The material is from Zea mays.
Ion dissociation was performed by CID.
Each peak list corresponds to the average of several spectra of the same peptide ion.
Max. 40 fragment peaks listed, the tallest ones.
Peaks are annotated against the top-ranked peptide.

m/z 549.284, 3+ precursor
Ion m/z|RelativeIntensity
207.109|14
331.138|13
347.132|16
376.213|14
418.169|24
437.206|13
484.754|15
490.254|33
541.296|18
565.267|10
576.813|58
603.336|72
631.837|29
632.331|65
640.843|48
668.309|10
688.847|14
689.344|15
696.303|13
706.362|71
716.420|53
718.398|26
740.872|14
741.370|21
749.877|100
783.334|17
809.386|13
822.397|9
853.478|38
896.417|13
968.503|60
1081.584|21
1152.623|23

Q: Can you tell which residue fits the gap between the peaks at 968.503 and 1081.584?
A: Observed 113.081, residue mass 113.084, matched to leucine or isoleucine (L/I).

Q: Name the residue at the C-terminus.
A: K, that is, lysine.

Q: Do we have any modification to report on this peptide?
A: None to report.

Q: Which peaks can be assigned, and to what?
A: y4 = 376.21 | y5 = 490.25 | y6 = 603.34 | y7 = 716.42 | y8 = 853.48 | y9 = 968.50 | y9^2 = 484.75 | y10 = 1081.58 | y10^2 = 541.30 | y11 = 1152.62 | y11^2 = 576.81 | y12^2 = 640.84 | y13^2 = 706.36 | y14^2 = 749.88 | y12-H2O^2 = 631.84 | y12-NH3^2 = 632.33 | y14-H2O^2 = 740.87 | a2 = 207.11 | int(MQA) = 331.14 | int(SMQ) = 347.13 | int(SMQA) = 418.17 | int(AIDH) = 437.21 | y14-H2O^2 13C = 741.37

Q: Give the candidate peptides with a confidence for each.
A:
- FSMQAIDHIINSAAK, probability 0.99

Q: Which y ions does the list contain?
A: y4, y5, y6, y7, y8, y9, y10, y11, y12, y13 and y14.

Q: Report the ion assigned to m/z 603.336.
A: m/z 603.336, ion y6, the last 6 residues (INSAAK), charge 1+.